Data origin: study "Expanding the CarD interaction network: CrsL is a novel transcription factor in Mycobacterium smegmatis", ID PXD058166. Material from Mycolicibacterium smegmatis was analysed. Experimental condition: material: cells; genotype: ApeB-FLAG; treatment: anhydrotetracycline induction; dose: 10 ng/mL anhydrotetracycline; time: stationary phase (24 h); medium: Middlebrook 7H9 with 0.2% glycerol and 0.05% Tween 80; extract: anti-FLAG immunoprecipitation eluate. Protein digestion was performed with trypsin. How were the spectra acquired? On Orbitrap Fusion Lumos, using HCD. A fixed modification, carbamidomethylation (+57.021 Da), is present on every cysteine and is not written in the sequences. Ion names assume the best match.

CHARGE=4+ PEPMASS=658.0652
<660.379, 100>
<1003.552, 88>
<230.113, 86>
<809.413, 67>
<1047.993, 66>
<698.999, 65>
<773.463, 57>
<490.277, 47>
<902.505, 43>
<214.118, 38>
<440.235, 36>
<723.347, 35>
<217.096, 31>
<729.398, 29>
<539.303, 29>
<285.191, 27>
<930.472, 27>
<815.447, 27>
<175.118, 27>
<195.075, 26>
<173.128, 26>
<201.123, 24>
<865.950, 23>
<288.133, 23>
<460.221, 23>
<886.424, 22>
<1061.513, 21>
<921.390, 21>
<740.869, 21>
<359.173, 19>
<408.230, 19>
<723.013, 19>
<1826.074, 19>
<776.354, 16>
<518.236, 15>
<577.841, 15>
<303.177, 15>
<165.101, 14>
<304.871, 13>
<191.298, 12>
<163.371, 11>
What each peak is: 175.12 is y1+ +R, 303.18 is y2+ +Q, 440.24 is y3+ +H, 539.30 is y4+ +V, 815.45 is y6+ +YL, 408.23 is y6++, 930.47 is y7+ +D, 1061.51 is y8+ +M, 1047.99 is y17++, 699.00 is y17+++, 230.11 is b2+ +TQ, 776.35 is b20+++, 359.17 is b3-H2O+
Interpretation: TQFSAPDDEHEVVIMDYLVHQR
ID confidence: 90%
Elemental formula: C115H173N31O38S; Calculated monoisotopic mass: 2628.2279 Da; Mass error: +1.5 ppm; Cleavages seen: 9 of 21; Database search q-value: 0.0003; Source protein: acyl-CoA oxidase (MSMEG_4474, A0R0Q9); Protein positions: 308-329; Species: Mycolicibacterium smegmatis; Measured neutral mass: 2628.232 Da
Likely co-fragmented peptide: AAAVTELGLPAFR [z=2] - 214.12 is b3+, 490.28 is y4+, 660.38 is y6+, 773.46 is y7+, 902.51 is y8+, 1003.55 is y9+